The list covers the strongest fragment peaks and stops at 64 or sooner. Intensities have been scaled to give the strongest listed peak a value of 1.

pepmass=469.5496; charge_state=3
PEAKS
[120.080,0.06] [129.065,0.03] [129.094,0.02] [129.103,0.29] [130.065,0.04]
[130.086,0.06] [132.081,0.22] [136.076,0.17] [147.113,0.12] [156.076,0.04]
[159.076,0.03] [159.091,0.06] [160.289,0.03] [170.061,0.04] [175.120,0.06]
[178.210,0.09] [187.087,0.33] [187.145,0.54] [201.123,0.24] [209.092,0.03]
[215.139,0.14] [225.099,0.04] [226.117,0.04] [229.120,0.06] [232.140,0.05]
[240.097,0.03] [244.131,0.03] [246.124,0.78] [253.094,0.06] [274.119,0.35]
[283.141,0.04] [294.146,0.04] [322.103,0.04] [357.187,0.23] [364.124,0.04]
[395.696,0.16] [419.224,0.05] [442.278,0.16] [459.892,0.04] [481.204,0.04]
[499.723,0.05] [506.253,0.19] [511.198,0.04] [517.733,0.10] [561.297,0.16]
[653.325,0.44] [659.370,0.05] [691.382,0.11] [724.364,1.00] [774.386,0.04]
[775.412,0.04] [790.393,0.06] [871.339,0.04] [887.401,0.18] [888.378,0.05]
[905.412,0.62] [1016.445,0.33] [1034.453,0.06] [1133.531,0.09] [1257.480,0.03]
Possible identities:
- SWVEN[+0.9840]HFSTGNK (high)
PTMs: deamidation on N5
Calculated mass: 1405.6262 Da
Error: +0.5 ppm
Bonds covered: 8 of 11
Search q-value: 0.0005
Neutral mass: 1405.627 Da
Annotated peaks:
120.080 immonium F
129.103 y1-H2O
130.086 y1-NH3
147.113 y1
159.076 internal TG
159.091 immonium W
201.123 internal VE-CO
225.099 internal N[+0.9840]H-CO
229.120 internal VE
244.131 y2-NH3
246.124 a2
253.094 internal N[+0.9840]H
274.119 b2
395.696 y7++
419.224 y4
481.204 internal VEN[+0.9840]H
506.253 y5
517.733 y9++
653.325 y6
887.401 y8-H2O
888.378 y8-NH3
905.412 y8
1016.445 y9-H2O
1034.453 y9
1133.531 y10

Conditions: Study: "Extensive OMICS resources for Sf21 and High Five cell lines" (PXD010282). Organisms in this study: Spodoptera frugiperda and Trichoplusia ni. Experimental condition: strain: High Five; material: cells; extract: tryptic peptides, high pH reversed-phase prefractionated; method: MaxQuant Andromeda peak list, HCD FTMS. The digestion used trypsin. Charge deconvolution was applied to those fragments whose charge was readable.